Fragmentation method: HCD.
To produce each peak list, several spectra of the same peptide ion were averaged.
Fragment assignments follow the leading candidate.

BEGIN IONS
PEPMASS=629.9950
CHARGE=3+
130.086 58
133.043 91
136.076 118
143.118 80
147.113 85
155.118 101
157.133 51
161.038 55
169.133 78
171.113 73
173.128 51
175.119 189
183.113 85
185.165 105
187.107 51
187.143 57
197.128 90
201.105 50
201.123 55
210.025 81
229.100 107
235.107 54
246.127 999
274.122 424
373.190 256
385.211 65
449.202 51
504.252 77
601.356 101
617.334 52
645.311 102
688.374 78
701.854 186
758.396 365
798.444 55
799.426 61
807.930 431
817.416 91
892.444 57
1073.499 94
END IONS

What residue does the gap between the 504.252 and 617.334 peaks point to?
The two peaks differ by 113.082; this matches leucine or isoleucine (L/I), residue mass 113.084.

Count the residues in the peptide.
The peptide is 16 residues long.

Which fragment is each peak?
y1 175.119, y4 504.252, y5 617.334, y6 688.374, y7 817.416, y11^2 645.311, y12^2 701.854, y13^2 758.396, y14^2 807.930, b2 274.122, b3 373.190, a1 133.043, a2 246.127, int LS-CO 173.128, int LS-H2O 183.113, int LS 201.123

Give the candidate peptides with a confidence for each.
C[+57.0215]LVILSRNDEALNSQR (very strong, 99%)

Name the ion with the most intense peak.
At m/z 246.127 the ion is a2, which denotes the first 2 residues (CL), charge 1+, minus CO.